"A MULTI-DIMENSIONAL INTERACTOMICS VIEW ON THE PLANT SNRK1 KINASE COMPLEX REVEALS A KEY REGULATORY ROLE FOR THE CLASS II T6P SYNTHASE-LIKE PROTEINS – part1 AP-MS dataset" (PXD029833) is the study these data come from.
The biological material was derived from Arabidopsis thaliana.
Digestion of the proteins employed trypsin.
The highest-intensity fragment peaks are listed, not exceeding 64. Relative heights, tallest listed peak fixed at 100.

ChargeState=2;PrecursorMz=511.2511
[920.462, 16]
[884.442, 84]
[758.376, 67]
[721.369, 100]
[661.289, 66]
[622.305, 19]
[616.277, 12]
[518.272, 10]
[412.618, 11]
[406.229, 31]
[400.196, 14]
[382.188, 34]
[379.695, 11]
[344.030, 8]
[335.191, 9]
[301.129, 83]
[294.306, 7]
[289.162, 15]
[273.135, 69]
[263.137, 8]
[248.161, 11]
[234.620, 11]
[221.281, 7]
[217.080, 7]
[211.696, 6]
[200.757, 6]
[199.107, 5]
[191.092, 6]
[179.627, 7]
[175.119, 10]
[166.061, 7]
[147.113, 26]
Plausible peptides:
- HYVSEASTK (99%)
Formula: C44H68N12O16
Mass error: +0.0 ppm
Matched intensity: 65%
Backbone bonds with an ion: 7 of 8
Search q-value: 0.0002
Order taken from the database: S4-E5
Fragment assignments:
147.113: y1
217.080: int. SE
248.161: y2
263.137: int. YV
273.135: a2
301.129: b2
335.191: y3
382.188: b3-H2O
400.196: b3
406.229: y4
616.277: b5
622.305: y6
721.369: y7
884.442: y8